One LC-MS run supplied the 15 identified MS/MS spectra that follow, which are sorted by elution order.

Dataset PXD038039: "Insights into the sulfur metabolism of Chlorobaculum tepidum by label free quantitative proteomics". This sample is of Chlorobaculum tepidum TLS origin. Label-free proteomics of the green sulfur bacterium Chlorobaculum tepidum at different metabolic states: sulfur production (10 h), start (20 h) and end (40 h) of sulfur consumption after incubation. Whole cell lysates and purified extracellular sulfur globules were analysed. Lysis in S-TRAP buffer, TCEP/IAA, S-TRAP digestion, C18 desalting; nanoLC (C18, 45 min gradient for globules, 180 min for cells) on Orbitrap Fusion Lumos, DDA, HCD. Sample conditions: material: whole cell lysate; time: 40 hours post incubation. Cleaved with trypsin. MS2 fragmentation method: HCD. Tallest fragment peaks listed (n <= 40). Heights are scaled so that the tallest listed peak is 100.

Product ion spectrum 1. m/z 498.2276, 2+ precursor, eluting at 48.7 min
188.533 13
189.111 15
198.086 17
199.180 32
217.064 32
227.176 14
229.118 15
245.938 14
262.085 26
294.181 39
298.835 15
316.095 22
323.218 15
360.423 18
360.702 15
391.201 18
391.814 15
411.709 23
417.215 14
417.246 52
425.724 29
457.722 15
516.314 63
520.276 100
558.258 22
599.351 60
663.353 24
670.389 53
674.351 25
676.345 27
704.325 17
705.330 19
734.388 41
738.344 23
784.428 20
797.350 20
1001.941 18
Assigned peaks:
* 294.181 = y2 +FK
* 520.276 = y4 +PE
* 738.344 = y6 +AM(ox)
* 674.351 = y6-CH4SO
Top candidate: GAEAM(ox)PEFK - very likely
Mods: oxidation on M5
Intensity explained: 19%
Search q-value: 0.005
Organism: Chlorobaculum tepidum

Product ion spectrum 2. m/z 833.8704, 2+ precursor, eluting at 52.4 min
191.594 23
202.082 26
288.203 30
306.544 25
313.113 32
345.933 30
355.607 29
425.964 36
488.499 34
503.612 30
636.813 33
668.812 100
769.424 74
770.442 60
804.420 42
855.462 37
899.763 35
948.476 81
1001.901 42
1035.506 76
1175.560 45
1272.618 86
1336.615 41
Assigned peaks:
* 288.203 = y2 +LR
* 804.420 = y7
* 948.476 = y9 +GS
* 1035.506 = y10 +S
* 1336.615 = y13 +PGM(ox)
* 668.812 = y13++
* 202.082 = b2 +NS
* 1175.560 = y12-CH4SO
* 1272.618 = y13-CH4SO
* 636.813 = y13-CH4SO++
* 313.113 = b3-H2O
Top candidate: NSEPGM(ox)SGSSSNEVLR - very likely
Mods: oxidation on M6
Intensity explained: 57%
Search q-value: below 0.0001
Organism: Chlorobaculum tepidum

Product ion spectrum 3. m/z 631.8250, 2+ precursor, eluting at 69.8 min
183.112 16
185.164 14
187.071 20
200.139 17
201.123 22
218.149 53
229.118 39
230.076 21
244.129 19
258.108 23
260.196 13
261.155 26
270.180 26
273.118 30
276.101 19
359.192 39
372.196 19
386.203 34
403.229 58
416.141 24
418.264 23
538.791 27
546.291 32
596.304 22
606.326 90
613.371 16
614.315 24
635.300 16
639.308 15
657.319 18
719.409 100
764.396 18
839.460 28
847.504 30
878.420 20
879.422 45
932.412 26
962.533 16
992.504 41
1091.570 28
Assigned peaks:
* 218.149 = y2 +AK
* 418.264 = y4 +SL
* 606.326 = y6 +GM
* 719.409 = y7 +L
* 847.504 = y8 +K
* 962.533 = y9 +D
* 538.791 = y10++ +N
* 596.304 = y11++ +D
* 187.071 = b2 +AD
* 416.141 = b4 +ND
* 657.319 = b6 +KL
* 932.412 = b9 +GMS
* 200.139 = y2-H2O
* 201.123 = y2-NH3
* 639.308 = b6-H2O
* 273.118 = a3
* 230.076 = internal DN
* 244.129 = internal DK
* 276.101 = internal GMS
Top candidate: ADNDKLGMSLAK - near certain
Mods: none
Intensity explained: 51%
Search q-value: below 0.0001
Organism: Chlorobaculum tepidum

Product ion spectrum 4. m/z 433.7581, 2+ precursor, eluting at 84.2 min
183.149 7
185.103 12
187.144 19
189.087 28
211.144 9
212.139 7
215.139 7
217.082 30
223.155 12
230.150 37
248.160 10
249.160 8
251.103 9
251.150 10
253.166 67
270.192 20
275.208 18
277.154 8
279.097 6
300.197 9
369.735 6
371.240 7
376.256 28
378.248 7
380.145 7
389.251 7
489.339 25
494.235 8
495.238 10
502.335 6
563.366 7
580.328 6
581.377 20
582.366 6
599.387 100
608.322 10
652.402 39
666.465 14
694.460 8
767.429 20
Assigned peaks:
* 251.150 = b2 +HL
* 494.235 = b5 +GAD
* 223.155 = a2
Top candidate: HLGADLIK - very likely
Mods: none
Intensity explained: 5%
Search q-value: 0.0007
Organism: Chlorobaculum tepidum

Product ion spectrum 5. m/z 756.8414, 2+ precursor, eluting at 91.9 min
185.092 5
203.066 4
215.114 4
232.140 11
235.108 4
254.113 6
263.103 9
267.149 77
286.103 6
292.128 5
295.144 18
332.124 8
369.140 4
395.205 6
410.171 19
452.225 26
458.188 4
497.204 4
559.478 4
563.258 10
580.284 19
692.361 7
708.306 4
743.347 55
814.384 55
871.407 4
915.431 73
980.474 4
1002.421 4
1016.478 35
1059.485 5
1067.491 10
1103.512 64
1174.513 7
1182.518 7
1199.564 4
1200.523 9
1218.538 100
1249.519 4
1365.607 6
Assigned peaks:
* 232.140 = y2 +GR
* 395.205 = y3 +Y
* 452.225 = y4 +G
* 580.284 = y5 +Q
* 743.347 = y6 +Y
* 814.384 = y7 +A
* 915.431 = y8 +T
* 1016.478 = y9 +T
* 1103.512 = y10 +S
* 1218.538 = y11 +D
* 1365.607 = y12 +F
* 295.144 = b2 +FF
* 410.171 = b3 +D
* 497.204 = b4 +S
* 215.114 = y2-NH3
* 563.258 = y5-NH3
* 1200.523 = y11-H2O
* 267.149 = a2
* 203.066 = internal DS
* 235.108 = internal AY
* 263.103 = internal FD
* 292.128 = internal YQ
Top candidate: FFDSTTAYQGYGR - near certain
Mods: none
Intensity explained: 86%
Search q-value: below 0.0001
Organism: Chlorobaculum tepidum

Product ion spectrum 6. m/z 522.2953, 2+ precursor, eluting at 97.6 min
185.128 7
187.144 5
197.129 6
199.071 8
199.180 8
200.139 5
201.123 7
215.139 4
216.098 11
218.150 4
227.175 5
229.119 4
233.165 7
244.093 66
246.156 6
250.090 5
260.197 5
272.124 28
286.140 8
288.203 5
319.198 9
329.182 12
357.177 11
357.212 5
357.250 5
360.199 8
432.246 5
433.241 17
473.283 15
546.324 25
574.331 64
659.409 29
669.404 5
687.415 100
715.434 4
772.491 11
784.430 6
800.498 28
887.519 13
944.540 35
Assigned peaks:
* 246.156 = y2 +AR
* 360.199 = y3 +N
* 473.283 = y4 +L
* 574.331 = y5 +T
* 687.415 = y6 +L
* 800.498 = y7 +I
* 244.093 = b3 +DGA
* 357.177 = b4 +I
* 669.404 = y6-H2O
* 216.098 = a3
* 329.182 = a4
* 185.128 = internal AI
* 187.144 = internal LT-CO
* 197.129 = internal LT-H2O
* 199.180 = internal IL-CO
* 215.139 = internal LT
* 227.175 = internal IL
Top candidate: DGAILTLNAR - near certain
Mods: none
Intensity explained: 59%
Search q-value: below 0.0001
Organism: Chlorobaculum tepidum

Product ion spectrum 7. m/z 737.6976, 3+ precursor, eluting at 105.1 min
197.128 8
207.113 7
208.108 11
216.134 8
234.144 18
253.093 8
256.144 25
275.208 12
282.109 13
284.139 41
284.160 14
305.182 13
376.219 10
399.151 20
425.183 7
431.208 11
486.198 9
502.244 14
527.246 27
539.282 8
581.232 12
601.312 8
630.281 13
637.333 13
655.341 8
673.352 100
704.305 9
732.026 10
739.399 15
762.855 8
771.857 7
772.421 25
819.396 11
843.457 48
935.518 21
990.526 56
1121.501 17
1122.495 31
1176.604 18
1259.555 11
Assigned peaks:
* 234.144 = y2 +SK
* 305.182 = y3 +A
* 376.219 = y4 +A
* 539.282 = y5 +Y
* 739.399 = y7 +SL
* 935.518 = y9 +PV
* 216.134 = y2-H2O
* 208.108 = b2-H2O
* 1121.501 = b10-H2O
* 1122.495 = b10-NH3
* 630.281 = b11-NH3++
* 771.857 = b14-NH3++
* 732.026 = precursor-NH3+++
* 284.160 = internal PVS
Top candidate: QPFSVHDNVDHPVSLYAASK - very likely
Mods: none
Intensity explained: 27%
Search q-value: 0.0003
Organism: Chlorobaculum tepidum
Probably co-isolated: DSPWFAVPADDKK, 2+, precursor 738.36. Ions: y2 275.208, b4 486.198, y6 673.352, b6 704.305, y7 772.421, y8 843.457, y9 990.526, y10 1176.604

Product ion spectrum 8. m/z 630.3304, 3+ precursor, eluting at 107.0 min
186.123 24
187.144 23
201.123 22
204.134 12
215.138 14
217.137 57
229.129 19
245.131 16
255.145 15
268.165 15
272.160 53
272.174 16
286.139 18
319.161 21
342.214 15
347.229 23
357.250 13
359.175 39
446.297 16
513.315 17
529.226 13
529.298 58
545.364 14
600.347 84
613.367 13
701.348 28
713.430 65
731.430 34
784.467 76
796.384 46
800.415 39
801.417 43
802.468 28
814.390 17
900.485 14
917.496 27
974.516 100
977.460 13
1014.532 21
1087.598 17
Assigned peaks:
* 272.174 = y2 +PR
* 513.315 = y4 +QL
* 600.347 = y5 +S
* 713.430 = y6 +L
* 784.467 = y7 +A
* 814.390 = b8
* 977.460 = b9 +Y
* 255.145 = y2-NH3
* 529.298 = y9-H2O++
* 796.384 = b8-H2O
* 272.160 = internal ALS
Top candidate: EELKAAGDYQALSQLPR - very likely
Mods: none
Intensity explained: 38%
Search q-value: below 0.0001
Organism: Chlorobaculum tepidum
Probably co-isolated: MLNVVGDPIDGK, 2+, precursor 629.33. Ions: y2 204.134, b2 245.131, y3 319.161, b3 359.175, y7 701.348, y8 800.415

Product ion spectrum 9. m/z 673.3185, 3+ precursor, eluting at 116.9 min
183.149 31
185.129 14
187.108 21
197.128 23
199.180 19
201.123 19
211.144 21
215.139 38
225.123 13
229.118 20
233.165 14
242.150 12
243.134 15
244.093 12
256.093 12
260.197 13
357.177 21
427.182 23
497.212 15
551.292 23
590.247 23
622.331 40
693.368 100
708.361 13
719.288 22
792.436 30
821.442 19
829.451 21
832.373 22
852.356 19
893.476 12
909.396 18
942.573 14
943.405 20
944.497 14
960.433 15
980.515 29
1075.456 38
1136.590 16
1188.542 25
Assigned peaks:
* 551.292 = y4
* 622.331 = y5 +A
* 693.368 = y6 +A
* 792.436 = y7 +V
* 893.476 = y8 +T
* 980.515 = y9 +S
* 852.356 = b7
* 242.150 = internal VAA
Top candidate: KM(ox)FEENGWSTVAAFQTR - very likely
Mods: oxidation on M2
Intensity explained: 30%
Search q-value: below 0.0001
Organism: Chlorobaculum tepidum

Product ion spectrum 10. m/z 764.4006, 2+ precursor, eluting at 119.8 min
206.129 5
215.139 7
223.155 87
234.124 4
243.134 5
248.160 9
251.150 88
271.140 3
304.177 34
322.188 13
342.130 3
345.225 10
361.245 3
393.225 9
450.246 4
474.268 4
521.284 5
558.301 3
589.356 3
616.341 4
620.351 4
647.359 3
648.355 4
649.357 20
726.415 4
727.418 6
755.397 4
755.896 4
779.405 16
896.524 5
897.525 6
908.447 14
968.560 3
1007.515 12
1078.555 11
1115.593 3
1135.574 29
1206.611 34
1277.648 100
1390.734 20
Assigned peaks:
* 345.225 = y3 +LGR
* 474.268 = y4 +E
* 616.341 = y6 +AA
* 779.405 = y7 +Y
* 908.447 = y8 +E
* 1007.515 = y9 +V
* 1078.555 = y10 +A
* 1135.574 = y11 +G
* 1206.611 = y12 +A
* 1277.648 = y13 +A
* 1390.734 = y14 +L
* 251.150 = b2 +HL
* 322.188 = b3 +A
* 393.225 = b4 +A
* 450.246 = b5 +G
* 521.284 = b6 +A
* 620.351 = b7 +V
* 304.177 = b3-H2O
* 223.155 = a2
* 755.397 = precursor-H2O++
* 215.139 = internal EL-CO
* 243.134 = internal EL
* 271.140 = internal AAGA
* 755.896 = precursor-H2O++ 13C
Top candidate: HLAAGAVEYAAELGR - near certain
Mods: none
Intensity explained: 86%
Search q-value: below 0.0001
Organism: Chlorobaculum tepidum
Probably co-isolated: AVLEM(ox)AGIHDILTK, 2+, precursor 763.92. Ions: y2 248.160, y3 361.245, y5 589.356, y6 726.415, y8 896.524

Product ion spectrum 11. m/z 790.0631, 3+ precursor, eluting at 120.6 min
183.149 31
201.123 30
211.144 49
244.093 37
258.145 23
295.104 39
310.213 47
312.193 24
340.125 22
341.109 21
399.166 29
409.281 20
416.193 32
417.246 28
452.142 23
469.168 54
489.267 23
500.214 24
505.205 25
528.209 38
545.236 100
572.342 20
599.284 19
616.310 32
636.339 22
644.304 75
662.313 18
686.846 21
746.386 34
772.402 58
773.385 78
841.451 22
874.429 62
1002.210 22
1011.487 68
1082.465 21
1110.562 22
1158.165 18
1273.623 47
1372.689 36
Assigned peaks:
* 874.429 = y8
* 1011.487 = y9 +H
* 1110.562 = y10 +V
* 1273.623 = y11 +Y
* 1372.689 = y12 +V
* 686.846 = y12++
* 841.451 = y15++ +PLV
* 244.093 = b3 +EGG
* 258.145 = y2-H2O
* 340.125 = b4-H2O
* 341.109 = b4-NH3
* 469.168 = b5-H2O
* 310.213 = internal PLV
* 312.193 = internal TPL
* 409.281 = internal PLVV
* 572.342 = internal PLVVY
Top candidate: EGGNEVTPLVVYVHGAQDQVEK - very likely
Mods: none
Intensity explained: 39%
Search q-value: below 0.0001
Organism: Chlorobaculum tepidum

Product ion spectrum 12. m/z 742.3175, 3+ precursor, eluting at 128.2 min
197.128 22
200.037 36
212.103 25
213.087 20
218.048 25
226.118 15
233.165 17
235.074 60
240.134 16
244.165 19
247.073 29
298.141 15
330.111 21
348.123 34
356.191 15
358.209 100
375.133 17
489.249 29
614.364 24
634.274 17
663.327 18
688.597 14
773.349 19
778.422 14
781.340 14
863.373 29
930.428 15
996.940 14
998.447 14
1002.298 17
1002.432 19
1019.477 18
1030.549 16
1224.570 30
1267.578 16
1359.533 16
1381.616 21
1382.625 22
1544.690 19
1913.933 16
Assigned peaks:
* 358.209 = y3 +PNK
* 489.249 = y4 +M
* 863.373 = y7 +DMQ
* 1267.578 = y10 +EFK
* 1381.616 = y11 +N
* 1544.690 = y12 +Y
* 930.428 = y15++ +DTV
* 235.074 = b2 +SM(ox)
* 330.111 = internal MDT-H2O
* 348.123 = internal MDT
* 375.133 = internal DMQ
* 1382.625 = y11 13C
Top candidate: SM(ox)MDTVYNEFKDMQMPNK - very likely
Mods: oxidation on M2
Intensity explained: 42%
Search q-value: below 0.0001
Organism: Chlorobaculum tepidum

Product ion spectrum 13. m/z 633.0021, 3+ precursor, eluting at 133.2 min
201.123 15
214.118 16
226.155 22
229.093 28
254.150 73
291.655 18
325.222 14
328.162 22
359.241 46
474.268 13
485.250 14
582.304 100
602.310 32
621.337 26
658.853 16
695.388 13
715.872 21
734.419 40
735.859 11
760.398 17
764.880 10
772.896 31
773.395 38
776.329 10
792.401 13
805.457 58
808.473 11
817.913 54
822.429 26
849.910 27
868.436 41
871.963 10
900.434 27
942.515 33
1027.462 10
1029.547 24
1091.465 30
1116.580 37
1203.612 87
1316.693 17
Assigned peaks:
* 359.241 = y3 +IAR
* 474.268 = y4 +D
* 621.337 = y5 +F
* 734.419 = y6 +L
* 805.457 = y7 +A
* 942.515 = y8 +H
* 1029.547 = y9 +S
* 1116.580 = y10 +S
* 1203.612 = y11 +S
* 602.310 = y11++
* 1316.693 = y12 +L
* 658.853 = y12++
* 715.872 = y13++ +N
* 772.896 = y14++ +N
* 822.429 = y15++ +V
* 871.963 = y16++ +V
* 254.150 = b3 +GPV
* 817.913 = b16-NH3++
* 226.155 = a3
* 214.118 = internal VN
* 229.093 = internal NN
* 328.162 = internal VNN
* 773.395 = y14++ 13C
Top candidate: GPVVNNLSSSHALFDIAR - near certain
Mods: none
Intensity explained: 67%
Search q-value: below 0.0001
Organism: Chlorobaculum tepidum
Probably co-isolated: VTDIM(ox)RDEDLLPFYR, 3+, precursor 633.65. Ions: b2 201.123, y3 485.250, y4 582.304, y5 695.388, y6 808.473, b9 1091.465

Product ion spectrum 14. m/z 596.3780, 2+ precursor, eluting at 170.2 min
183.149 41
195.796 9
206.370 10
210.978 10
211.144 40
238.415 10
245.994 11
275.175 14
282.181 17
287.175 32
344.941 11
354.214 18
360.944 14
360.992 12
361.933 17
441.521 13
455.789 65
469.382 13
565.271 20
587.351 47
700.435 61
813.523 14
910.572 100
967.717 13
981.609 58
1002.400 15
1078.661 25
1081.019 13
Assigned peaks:
* 587.351 = y5
* 700.435 = y6 +L
* 813.523 = y7 +I
* 910.572 = y8 +P
* 455.789 = y8++
* 981.609 = y9 +A
* 1078.661 = y10 +P
* 211.144 = b2 +IP
* 282.181 = b3 +A
* 183.149 = a2
Top candidate: IPAPILGLLER - near certain
Mods: none
Intensity explained: 65%
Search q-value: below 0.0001
Organism: Chlorobaculum tepidum

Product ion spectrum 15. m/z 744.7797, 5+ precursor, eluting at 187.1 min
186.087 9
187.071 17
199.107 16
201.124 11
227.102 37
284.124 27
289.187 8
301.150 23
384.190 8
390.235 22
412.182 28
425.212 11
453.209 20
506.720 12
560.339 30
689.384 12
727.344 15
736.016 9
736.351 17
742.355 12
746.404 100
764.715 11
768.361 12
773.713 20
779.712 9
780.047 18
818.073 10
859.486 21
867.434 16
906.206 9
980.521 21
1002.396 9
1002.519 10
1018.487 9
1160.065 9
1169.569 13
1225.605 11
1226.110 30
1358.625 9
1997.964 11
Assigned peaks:
* 289.187 = y3 +AAK
* 390.235 = y4 +T
* 560.339 = y6 +GI
* 689.384 = y7 +E
* 746.404 = y8 +G
* 859.486 = y9 +I
* 453.209 = b4
* 768.361 = b7 +PFA
* 867.434 = b8 +V
* 980.521 = b9 +L
* 1018.487 = b18++
* 779.712 = b21+++ +TSL
* 1225.605 = b22++ +L
* 425.212 = b8-H2O++
* 1160.065 = b21-H2O++
* 201.124 = a2
* 186.087 = internal GQ
* 187.071 = internal GE
* 199.107 = internal PE-CO
* 227.102 = internal PE
* 284.124 = internal PEG
* 412.182 = internal PEGQ
* 780.047 = b21+++ 13C
* 1226.110 = b22++ 13C
Top candidate: VESHPFAVLIGEFDHYGHTSLLPEGQIGEGITAAK - very likely
Mods: none
Intensity explained: 72%
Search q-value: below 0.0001
Organism: Chlorobaculum tepidum